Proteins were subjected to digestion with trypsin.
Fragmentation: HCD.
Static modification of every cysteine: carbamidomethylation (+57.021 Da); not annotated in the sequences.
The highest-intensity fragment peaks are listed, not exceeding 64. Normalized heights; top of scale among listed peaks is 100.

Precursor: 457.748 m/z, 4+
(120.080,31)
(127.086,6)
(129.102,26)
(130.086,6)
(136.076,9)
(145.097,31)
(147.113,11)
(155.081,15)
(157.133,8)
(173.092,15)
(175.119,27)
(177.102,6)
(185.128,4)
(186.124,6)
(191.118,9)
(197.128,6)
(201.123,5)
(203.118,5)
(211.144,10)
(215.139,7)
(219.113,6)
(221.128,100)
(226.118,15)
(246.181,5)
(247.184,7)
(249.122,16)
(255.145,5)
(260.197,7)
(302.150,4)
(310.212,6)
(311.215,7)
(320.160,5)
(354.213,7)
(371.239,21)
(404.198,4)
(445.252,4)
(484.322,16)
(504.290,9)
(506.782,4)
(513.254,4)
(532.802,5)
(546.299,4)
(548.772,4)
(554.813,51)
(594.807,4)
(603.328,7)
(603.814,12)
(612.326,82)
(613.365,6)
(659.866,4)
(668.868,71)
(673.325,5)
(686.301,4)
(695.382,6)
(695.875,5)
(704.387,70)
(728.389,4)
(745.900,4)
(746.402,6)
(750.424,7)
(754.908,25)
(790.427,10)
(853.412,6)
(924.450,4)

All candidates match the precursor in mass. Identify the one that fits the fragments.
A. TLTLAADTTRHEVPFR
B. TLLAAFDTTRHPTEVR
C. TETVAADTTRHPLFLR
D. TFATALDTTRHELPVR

Answer: D
Count of matched b and y ions: 2 for A, 2 for B, 1 for C and 15 for D.

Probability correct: 0.99
Peak labels:
221.128: a2
612.326: y10++
668.868: y11++
704.387: y12++
554.813: y9++
120.080: immonium F
145.097: int AT-CO
175.119: y1
754.908: y13++
371.239: y3
249.122: b2
484.322: y4
173.092: int AT
155.081: int AT-H2O
603.814: y10-NH3++
790.427: y14++
211.144: int LP
191.118: int FA-CO
504.290: y8++
157.133: int AL-CO
354.213: y3-NH3
750.424: y6
219.113: int FA
613.365: y5
186.124: y3++
695.382: y12-H2O++
197.128: int PV
746.402: y13-NH3++
310.212: int LPV
695.875: y12-NH3++
320.160: b3
185.128: int AL
659.866: y11-H2O++
302.150: b3-H2O
745.900: y13-H2O++
546.299: y9-NH3++
445.252: y7-NH3++